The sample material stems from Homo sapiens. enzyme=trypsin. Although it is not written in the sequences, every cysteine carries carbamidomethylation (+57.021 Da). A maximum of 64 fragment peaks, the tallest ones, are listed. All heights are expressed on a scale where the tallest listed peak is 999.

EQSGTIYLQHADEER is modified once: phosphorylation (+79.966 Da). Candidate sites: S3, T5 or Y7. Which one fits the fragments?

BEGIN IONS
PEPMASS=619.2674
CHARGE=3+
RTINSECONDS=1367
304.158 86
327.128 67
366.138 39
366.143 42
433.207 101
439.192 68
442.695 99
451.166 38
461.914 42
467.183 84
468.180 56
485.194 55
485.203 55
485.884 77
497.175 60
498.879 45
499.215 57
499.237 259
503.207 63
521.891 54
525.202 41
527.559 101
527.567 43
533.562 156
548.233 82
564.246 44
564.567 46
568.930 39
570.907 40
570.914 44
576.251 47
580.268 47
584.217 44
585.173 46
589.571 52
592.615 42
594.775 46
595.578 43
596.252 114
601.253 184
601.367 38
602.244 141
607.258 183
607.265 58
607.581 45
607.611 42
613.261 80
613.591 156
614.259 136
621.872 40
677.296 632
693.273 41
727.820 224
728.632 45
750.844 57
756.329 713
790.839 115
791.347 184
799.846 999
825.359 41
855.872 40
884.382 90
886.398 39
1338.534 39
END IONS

The modification is assigned to Y7: EQSGTIY[Phospho]LQHADEER. ion(s): b5 at 503.207 and y10^2 at 677.296 | fits: Y7 | does not fit: T5. The observation of b5 at 503.207 and y10^2 at 677.296 is consistent with Y7 and inconsistent with S3.

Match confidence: 99%
Fragment annotation: 304.16 [y2], 433.21 [y3], 548.23 [y4], 756.33 [y6], 884.38 [y7], 442.70 [y7^2], 499.24 [y8^2], 677.30 [y10^2], 727.82 [y11^2], 799.85 [y13^2], 533.56 [y13^3], 576.25 [y14^3], 503.21 [b5], 601.25 [y5-18], 602.24 [y5-17], 790.84 [y13-18^2], 791.35 [y13-17^2], 327.13 [b3-18], 485.20 [b5-18], 613.26 [precursor-18^3], 613.59 [precursor-17^3]